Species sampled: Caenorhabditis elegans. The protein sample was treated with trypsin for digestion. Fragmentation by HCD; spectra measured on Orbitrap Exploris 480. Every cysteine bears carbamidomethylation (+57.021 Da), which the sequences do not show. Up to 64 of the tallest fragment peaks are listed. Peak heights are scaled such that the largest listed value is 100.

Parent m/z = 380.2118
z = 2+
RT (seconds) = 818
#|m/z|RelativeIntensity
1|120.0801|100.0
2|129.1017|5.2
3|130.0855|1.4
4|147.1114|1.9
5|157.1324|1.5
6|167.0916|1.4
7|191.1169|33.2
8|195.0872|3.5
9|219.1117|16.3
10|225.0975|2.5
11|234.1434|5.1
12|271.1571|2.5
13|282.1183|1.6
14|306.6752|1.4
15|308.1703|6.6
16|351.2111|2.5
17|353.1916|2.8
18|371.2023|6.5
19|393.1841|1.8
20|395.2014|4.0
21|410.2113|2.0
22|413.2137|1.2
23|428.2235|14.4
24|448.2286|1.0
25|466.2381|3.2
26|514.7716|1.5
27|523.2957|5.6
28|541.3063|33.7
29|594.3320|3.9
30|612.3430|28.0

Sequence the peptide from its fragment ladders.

The precursor is at m/z 380.2118, its charge is 2+, and its neutral mass is 758.409 Da.

Reading from the C-terminal end, the y series starts at water plus a proton (19.018):
y1 147.1114: +128.0936 = K
y2 234.1434: +87.0320 = S
y3 371.2023: +137.0589 = H
y4 428.2235: +57.0212 = G
y5 541.3063: +113.0828 = L/I
y6 612.3430: +71.0367 = A
Subtract the last y ion from the whole peptide (MH+): 147.07 = F

FALGHSK is the matched peptide, and its calculated mass is 758.408 Da. Note that the steps do not separate L from I.

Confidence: 99%
Marked peaks:
120.0801	imm(F)
129.1017	y(1)-H2O
130.0855	y(1)-NH3
147.1114	y(1)
167.0916	internal GH-CO
191.1169	a(2)
195.0872	internal GH
219.1117	b(2)
225.0975	internal HS
234.1434	y(2)
271.1571	y(5)^2
282.1183	internal GHS
306.6752	y(6)^2
308.1703	internal LGH
353.1916	y(3)-H2O
371.2023	y(3)
395.2014	internal LGHS
410.2113	y(4)-H2O
428.2235	y(4)
523.2957	y(5)-H2O
541.3063	y(5)
594.3320	y(6)-H2O
612.3430	y(6)